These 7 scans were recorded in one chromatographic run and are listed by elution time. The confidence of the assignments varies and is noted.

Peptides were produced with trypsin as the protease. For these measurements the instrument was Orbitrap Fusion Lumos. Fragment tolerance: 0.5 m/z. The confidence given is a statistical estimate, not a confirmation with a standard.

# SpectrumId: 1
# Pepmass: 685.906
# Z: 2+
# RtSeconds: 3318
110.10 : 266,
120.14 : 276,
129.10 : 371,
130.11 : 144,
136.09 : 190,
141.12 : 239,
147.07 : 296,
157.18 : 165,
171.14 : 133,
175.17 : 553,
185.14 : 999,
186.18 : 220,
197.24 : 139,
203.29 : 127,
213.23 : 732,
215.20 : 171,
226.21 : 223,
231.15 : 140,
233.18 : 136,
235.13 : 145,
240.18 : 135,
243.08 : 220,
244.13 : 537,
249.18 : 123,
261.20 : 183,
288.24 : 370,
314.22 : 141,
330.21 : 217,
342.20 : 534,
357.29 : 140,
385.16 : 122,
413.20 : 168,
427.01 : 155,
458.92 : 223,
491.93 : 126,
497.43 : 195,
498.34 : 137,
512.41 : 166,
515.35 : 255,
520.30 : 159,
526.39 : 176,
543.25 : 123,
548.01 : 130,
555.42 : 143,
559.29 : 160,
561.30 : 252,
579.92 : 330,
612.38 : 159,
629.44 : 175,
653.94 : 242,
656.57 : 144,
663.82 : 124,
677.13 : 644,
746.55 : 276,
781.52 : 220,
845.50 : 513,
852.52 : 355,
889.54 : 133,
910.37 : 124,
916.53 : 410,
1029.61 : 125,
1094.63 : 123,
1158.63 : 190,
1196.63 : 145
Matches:
* VIEIAVK[Carbamidomethyl]GM[Oxidation]LPK - leaning
Interpreted peaks: y1-H2O (129.10); y1 (147.07); a2 (185.14); b2 (213.23); y2-H2O (226.21); y2 (244.13); a3 (314.22); b3 (342.20); y3 (357.29); y8++ (458.92); y9++ (515.35); b5 (526.39); y5-H2O (543.25); y5 (561.30); y10++ (579.92); prec-H2O++ (677.13); y6 (746.55); y7 (845.50); y8 (916.53); y9 (1029.61); y10 (1158.63)

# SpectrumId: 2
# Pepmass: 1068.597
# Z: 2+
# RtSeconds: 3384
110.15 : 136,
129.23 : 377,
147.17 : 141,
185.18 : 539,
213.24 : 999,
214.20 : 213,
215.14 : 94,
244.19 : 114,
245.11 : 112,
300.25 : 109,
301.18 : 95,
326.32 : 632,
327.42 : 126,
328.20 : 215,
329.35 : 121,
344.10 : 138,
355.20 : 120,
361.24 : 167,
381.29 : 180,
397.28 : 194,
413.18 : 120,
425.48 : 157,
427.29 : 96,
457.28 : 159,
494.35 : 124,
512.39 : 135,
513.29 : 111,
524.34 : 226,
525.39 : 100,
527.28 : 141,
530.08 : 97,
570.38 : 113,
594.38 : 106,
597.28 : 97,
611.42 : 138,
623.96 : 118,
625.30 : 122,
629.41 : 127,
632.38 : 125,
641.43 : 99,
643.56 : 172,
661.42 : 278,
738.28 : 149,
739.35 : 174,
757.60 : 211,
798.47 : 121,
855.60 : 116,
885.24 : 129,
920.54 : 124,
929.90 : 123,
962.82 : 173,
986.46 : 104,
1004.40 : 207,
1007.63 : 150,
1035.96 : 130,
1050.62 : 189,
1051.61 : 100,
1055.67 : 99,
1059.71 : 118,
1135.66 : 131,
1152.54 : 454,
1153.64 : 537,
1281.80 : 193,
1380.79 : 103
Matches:
* LVIVDESVKPAVSHHYTIK at M+1 - confident
Interpreted peaks: imm(H) (110.15); y1-H2O (129.23); y1 (147.17); a2 (185.18); b2 (213.24); b3 (326.32); y3 (361.24); a4 (397.28); b4 (425.48); a5 (512.39); y4 (524.34); y4 13C (525.39); a6 (641.43); y5 (661.42); y6 (798.47); b8 (855.60); y9 (1055.67); y10-NH3 (1135.66); y10 (1152.54)

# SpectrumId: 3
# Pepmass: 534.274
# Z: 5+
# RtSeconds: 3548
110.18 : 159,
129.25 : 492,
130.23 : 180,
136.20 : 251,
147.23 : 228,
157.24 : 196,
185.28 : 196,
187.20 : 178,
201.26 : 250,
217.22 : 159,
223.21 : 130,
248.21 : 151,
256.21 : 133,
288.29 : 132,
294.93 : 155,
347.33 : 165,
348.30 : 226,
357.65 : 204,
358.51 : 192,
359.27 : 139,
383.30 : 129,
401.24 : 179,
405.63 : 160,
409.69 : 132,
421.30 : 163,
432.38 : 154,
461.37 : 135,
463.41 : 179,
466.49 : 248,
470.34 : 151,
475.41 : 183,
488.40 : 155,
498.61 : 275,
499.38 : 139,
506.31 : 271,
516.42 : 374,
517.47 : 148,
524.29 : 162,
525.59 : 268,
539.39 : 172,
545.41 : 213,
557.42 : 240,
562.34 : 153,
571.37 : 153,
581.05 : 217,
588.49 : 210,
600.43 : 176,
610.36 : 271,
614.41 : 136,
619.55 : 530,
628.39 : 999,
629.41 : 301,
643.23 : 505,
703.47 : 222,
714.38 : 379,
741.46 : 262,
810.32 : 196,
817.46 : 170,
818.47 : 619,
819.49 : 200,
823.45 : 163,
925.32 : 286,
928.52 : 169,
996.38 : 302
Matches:
* KVLESAIANAEHN[Deamidated]DGADIDDLKVTK - tentative
* KVLESAIAN[Deamidated]AEHNDGADIDDLKVTK - doubtful
Same sequence; the site is what is uncertain.
Interpreted peaks for the leading candidate: imm(H) (110.18); y1 (147.23); y2 (248.21); y5++ (294.93); y3 (347.33); y8++ (466.49); b4 (470.34); y4 (475.41); b5-H2O (539.39); b5 (557.42); y5-NH3 (571.37); y5 (588.49); a6 (600.43); b6-H2O (610.36); y17+++ (619.55); b6 (628.39); b6 13C (629.41); y18+++ (643.23); y6 (703.47); b7 (741.46); y7 (818.47); y7 13C (819.49); y17++ (928.52)

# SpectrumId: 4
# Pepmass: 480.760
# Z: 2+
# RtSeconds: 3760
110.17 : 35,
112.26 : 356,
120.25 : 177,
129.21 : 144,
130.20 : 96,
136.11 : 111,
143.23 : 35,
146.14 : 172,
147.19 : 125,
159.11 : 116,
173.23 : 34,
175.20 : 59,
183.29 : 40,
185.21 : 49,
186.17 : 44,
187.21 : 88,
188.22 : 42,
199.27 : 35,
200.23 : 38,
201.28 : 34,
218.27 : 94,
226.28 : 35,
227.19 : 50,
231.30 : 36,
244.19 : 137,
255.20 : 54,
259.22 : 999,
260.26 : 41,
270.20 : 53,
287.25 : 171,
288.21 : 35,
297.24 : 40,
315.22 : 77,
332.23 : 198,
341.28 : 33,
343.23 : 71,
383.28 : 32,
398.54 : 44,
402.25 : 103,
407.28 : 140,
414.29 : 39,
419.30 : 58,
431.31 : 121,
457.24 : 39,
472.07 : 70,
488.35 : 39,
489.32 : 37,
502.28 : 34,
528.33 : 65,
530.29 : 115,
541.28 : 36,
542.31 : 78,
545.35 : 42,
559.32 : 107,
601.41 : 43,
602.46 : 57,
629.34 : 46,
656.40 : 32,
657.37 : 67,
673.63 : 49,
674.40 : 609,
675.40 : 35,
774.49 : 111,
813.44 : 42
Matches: no confident match

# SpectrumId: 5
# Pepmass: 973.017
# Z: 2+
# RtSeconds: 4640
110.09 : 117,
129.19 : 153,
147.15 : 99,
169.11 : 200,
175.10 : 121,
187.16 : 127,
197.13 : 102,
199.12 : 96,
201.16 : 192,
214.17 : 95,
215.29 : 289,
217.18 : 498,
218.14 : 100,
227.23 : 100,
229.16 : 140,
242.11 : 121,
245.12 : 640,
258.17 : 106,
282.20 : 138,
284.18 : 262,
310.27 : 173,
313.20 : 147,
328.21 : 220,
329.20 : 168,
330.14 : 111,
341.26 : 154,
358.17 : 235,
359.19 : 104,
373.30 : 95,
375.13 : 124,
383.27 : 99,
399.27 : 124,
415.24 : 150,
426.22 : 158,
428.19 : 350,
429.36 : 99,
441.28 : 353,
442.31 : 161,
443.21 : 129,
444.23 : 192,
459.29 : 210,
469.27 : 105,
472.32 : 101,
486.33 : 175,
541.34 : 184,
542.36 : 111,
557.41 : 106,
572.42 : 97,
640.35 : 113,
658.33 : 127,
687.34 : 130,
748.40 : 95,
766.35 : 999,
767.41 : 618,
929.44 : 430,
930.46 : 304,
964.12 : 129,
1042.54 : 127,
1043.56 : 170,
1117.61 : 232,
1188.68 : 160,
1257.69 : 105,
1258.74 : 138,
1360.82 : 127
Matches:
* LMLTLDSQLYPQISGHK at M+1 - confident
Interpreted peaks: imm(H) (110.09); y1 (147.15); a2 (217.18); b2 (245.12); y2 (284.18); y3 (341.26); b3 (358.17); y4 (428.19); y4 13C (429.36); b4-H2O (441.28); b4 (459.29); y5 (541.34); b5 (572.42); b6 (687.34); y7-H2O (748.40); y7 (766.35); y7 13C (767.41); y8 (929.44); y8 13C (930.46); y9 (1042.54); y11 or b11-H2O (1257.69)

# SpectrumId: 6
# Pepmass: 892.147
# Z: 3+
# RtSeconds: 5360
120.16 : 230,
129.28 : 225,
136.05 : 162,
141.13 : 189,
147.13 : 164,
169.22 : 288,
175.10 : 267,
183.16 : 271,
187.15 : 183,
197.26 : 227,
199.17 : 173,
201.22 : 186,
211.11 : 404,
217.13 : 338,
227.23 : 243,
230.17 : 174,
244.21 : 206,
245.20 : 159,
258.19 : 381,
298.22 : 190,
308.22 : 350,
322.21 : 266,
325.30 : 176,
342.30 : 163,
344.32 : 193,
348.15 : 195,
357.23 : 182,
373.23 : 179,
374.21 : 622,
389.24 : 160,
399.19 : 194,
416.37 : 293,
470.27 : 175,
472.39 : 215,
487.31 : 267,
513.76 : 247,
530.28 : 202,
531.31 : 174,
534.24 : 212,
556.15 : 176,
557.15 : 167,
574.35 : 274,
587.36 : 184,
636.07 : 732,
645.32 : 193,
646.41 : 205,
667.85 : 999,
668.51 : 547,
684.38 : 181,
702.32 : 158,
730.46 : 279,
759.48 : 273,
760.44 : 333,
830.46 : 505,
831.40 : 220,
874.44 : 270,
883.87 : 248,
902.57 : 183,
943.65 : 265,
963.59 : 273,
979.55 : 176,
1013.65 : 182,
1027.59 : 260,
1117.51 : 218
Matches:
* [Delta:H(2)C(2)]-LAYLSQQLTQPAPPLPVTPVPDM[Oxidation]R - fairly confident
Interpreted peaks: imm(Y) (136.05); y1 (175.10); a2 (183.16); b2 (211.11); y2 (322.21); b3 (374.21); b4 (487.31); y4 (534.24); b5 (574.35); y12++ (667.85); b6-H2O (684.38); b6 (702.32); y6 (730.46); b7 (830.46); y7 (831.40); b8 (943.65); y9 (1027.59)

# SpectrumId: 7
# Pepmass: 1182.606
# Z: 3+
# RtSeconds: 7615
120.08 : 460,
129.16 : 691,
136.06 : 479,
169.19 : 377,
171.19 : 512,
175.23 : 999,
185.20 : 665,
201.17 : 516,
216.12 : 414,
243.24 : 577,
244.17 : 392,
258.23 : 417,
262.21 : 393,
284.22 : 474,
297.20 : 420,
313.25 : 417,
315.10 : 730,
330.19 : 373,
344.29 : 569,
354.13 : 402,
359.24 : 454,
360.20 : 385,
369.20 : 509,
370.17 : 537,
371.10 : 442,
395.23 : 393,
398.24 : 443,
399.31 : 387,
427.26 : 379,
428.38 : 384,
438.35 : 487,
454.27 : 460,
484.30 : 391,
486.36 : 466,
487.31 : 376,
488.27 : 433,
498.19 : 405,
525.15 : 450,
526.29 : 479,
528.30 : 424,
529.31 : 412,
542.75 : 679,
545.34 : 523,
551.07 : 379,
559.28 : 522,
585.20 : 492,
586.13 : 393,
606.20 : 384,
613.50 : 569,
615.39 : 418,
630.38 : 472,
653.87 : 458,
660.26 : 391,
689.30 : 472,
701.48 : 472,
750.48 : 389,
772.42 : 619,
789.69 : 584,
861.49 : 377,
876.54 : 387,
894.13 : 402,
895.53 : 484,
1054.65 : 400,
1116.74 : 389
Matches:
* GISQ[Deamidated]VGVAITQM[Oxidation]DSVTQQNAALVEQVSAAAAALER at M+2 - doubtful
* GISQVGVAITQM[Oxidation]DSVTQQN[Deamidated]AALVEQVSAAAAALER at M+2 - doubtful
Interpreted peaks for the leading candidate: b2 (171.19); y1 (175.23); b3 (258.23); b5 (486.36); y4 (488.27); y5 (559.28); y6 (630.38); y7 (701.48); y8 (772.42)